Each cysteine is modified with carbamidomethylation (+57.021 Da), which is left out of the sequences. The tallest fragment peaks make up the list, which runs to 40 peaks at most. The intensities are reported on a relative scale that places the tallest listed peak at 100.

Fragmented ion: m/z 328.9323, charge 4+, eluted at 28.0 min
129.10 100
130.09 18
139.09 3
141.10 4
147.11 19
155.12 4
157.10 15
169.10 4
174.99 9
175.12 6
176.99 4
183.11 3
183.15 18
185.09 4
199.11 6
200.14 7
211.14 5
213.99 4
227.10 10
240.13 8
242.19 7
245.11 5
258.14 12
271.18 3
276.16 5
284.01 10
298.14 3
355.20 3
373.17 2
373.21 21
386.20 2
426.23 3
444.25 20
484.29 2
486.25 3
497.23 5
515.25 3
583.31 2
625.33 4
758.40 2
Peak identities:
y1 147.11
y2 276.16
y3 373.21
y4 444.25
y7 758.40
b2 185.09
y1-H2O 129.10
y1-NH3 130.09
y2-H2O 258.14
y3-H2O 355.20
y4-H2O 426.23
a2 157.10
internal-AKA 271.18
internal-APE 298.14
internal-KED 373.17
internal-LKED 486.25
internal-PLKED 583.31
Peptide candidates:
* SPLKEDAKAPEK (0.99)
Modifications: none | Chemical formula: C57H97N15O20 | Backbone bonds with an ion: 6 of 11 | Observed mass: 1311.700 Da | Order not shown by the fragments: S1-P2, L3-E5, D6-K8

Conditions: Sample organism: Homo sapiens. The protein sample was treated with trypsin for digestion. The data were collected using HCD fragmentation.